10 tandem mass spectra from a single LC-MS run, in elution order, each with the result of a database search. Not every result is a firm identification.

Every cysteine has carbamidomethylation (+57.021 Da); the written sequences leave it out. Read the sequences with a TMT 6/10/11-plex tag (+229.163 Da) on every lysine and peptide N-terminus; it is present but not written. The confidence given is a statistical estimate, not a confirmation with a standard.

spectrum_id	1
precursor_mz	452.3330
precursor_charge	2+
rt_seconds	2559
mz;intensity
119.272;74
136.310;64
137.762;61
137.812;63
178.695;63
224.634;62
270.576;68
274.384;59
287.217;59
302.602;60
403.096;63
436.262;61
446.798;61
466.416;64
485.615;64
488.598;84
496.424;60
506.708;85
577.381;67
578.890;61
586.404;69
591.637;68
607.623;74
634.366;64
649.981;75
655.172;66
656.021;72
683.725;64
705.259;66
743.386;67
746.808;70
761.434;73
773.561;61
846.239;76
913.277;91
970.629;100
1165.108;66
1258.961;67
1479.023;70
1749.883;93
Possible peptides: none found

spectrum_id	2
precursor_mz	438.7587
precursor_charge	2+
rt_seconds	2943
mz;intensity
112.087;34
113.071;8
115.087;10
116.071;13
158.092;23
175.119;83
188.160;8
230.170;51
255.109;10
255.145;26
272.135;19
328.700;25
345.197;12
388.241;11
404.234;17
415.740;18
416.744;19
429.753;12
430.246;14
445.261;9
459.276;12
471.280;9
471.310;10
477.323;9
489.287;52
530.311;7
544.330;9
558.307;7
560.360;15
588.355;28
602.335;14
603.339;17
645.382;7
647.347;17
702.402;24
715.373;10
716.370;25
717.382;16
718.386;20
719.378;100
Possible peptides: unassigned

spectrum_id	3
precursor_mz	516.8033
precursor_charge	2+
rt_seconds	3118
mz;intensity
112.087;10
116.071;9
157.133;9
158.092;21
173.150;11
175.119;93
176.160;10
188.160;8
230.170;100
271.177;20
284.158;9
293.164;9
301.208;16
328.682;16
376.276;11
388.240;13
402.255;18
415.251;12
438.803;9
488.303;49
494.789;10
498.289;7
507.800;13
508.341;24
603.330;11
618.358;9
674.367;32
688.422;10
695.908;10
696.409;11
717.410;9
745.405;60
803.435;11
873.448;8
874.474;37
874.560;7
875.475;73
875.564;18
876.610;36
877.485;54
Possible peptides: {"GQTSAAIR": "95%"}
Modifications: only the fixed ones | Error: -0.6 ppm | Bonds covered: 5 of 7 | Order taken from the database: G1-Q2, T3-S4
Assignments: 230.170 (tag ion), 175.119 (y1), 745.405 (b6), 488.303 (a3), 674.367 (b5), 158.092 (y1-NH3), 271.177 (y2-NH3), 507.800 (parent-H2O²⁺), 415.251 (b2), 603.330 (b4), 112.087 (immonium R-NH3), 717.410 (a6), 618.358 (y6), 498.289 (b3-H2O)

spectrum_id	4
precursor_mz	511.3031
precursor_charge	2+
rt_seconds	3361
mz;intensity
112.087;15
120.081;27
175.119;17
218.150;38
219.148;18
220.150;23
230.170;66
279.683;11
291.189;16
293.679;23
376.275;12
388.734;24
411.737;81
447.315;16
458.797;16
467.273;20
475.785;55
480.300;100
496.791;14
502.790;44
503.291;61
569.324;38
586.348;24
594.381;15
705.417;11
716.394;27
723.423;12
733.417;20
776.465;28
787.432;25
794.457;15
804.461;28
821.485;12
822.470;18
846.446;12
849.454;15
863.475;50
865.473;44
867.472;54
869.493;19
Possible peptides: no reliable match

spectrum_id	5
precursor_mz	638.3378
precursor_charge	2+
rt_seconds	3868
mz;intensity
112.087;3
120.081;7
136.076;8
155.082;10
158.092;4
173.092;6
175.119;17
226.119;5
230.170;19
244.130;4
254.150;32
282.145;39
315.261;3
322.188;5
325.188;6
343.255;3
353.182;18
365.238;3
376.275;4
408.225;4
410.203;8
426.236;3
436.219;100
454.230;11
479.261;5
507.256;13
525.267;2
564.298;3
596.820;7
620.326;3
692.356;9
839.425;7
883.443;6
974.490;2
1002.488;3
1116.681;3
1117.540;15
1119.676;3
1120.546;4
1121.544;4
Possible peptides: {"YGNQFYVR": "95%"}
Modifications: only the fixed ones | Error: -0.0 ppm | Bonds covered: 6 of 7 | Source protein: TPM domain-containing protein (Synpcc7942_1090, Q31P99) | Order taken from the database: G2-N3
Assignments: 230.170 (tag ion), 175.119 (y1), 692.356 (b4), 136.076 (immonium Y), 839.425 (b5), 120.081 (immonium F), 883.443 (y7), 158.092 (y1-NH3), 1002.488 (b6), 112.087 (immonium R-NH3), 564.298 (b3), 365.238 (a1), 974.490 (a6)

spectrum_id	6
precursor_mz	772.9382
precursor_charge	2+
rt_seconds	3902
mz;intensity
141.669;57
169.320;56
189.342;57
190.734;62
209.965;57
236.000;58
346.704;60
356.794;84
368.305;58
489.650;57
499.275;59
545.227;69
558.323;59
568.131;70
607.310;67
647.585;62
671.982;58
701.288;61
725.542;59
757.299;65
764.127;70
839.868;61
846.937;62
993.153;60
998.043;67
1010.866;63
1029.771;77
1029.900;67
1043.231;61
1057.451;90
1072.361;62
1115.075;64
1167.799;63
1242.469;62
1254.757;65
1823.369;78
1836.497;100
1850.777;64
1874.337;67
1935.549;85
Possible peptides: not identified

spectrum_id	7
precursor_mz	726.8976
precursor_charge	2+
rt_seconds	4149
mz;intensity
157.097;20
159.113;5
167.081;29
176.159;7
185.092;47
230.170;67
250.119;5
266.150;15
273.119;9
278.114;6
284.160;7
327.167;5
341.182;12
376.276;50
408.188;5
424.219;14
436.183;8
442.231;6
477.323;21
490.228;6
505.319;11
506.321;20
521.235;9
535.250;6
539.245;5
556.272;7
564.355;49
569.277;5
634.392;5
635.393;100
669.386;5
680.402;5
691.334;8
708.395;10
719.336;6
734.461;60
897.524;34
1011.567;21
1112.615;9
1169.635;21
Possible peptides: none found

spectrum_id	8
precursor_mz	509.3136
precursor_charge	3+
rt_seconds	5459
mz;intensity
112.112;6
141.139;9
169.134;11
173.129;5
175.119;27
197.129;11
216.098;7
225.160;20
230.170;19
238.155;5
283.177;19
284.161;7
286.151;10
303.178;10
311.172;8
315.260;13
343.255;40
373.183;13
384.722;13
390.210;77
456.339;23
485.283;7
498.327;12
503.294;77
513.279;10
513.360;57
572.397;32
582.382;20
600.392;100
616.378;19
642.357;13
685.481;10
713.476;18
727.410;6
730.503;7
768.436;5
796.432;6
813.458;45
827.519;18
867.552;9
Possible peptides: no reliable match

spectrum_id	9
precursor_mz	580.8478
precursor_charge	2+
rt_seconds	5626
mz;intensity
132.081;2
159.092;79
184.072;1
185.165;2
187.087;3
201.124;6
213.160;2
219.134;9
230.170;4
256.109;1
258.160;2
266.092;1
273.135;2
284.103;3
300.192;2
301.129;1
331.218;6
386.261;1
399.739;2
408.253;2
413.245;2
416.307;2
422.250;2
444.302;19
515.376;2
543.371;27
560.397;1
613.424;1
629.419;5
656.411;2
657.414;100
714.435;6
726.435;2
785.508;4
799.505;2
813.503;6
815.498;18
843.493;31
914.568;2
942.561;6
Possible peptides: {"TLVNWVLS": "85%"}
Modifications: only the fixed ones | Error: +0.6 ppm | Bonds covered: 6 of 7 | Order taken from the database: L7-S8
Assignments: 657.414 (b4), 159.092 (immonium W), 843.493 (b5), 543.371 (b3), 444.302 (b2), 815.498 (a5), 219.134 (y2), 201.124 (y2-H2O), 942.561 (b6), 331.218 (b1), 629.419 (a4), 230.170 (tag ion), 515.376 (a3), 416.307 (a2), 273.135 (internal NW-CO), 185.165 (internal LV-CO), 914.568 (a6), 213.160 (internal LV), 300.192 (y3-H2O), 301.129 (internal NW)

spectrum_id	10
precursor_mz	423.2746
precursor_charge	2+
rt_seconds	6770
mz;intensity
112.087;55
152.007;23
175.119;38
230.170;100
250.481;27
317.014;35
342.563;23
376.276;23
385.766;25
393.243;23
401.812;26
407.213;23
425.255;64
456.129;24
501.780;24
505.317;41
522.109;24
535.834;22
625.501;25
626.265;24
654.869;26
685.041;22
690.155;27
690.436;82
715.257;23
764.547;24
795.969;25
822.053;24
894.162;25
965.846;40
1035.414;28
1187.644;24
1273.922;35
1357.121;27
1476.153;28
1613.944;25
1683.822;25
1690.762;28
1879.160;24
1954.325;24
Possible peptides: unidentified

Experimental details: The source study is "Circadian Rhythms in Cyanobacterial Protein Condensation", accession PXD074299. The sample originates from Synechococcus elongatus PCC 7942 = FACHB-805. Conditions of this sample: strain: PCC 7942; time: dusk; extract: insoluble pellet fraction. Proteins were cut into peptides with trypsin. Acquired on Orbitrap Fusion Lumos with HCD.